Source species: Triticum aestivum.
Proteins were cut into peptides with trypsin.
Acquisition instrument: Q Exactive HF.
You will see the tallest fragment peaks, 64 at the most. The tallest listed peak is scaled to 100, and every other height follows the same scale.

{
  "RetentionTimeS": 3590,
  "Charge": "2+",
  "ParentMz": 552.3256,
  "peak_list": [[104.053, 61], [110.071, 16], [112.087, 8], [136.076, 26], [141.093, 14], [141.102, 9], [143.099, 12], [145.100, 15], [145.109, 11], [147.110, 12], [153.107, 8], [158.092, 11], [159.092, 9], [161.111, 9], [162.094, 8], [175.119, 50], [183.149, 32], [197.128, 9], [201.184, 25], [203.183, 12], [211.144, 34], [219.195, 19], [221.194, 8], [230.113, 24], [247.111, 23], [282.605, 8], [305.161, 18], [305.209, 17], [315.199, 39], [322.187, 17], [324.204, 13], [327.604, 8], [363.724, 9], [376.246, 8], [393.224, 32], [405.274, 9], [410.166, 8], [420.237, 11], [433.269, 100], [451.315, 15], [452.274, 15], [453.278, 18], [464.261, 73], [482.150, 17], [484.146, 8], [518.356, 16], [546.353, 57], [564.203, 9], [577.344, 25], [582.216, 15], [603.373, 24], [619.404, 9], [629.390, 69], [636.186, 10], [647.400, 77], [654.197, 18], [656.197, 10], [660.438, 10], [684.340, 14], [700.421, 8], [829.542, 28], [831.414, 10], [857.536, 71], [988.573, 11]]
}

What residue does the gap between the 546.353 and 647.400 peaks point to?
The gap comes to 101.047. The residue that fits is threonine (T), residue mass 101.048.

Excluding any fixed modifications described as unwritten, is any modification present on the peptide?
Yes, it bears an iTRAQ 8-plex tag on the N-terminus.

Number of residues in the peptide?
It has 7 residues.

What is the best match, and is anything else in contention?
[iTRAQ8plex]-QLTPLMP (prob. 0.95)

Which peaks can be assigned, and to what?
b1	433.269
b3	647.400
b5	857.536
b3-H2O	629.390
immonium M	104.053
b2	546.353
a5	829.542
y2	247.111
intact tag	305.209
a2	518.356
b6	988.573
a3	619.404
a1	405.274

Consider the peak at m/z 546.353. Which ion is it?
m/z 546.353 is due to b2, that is, the first 2 residues (QL), charge 1+.

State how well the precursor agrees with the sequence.
Taking 552.3254 as the calculated m/z, the error equals +0.3 ppm.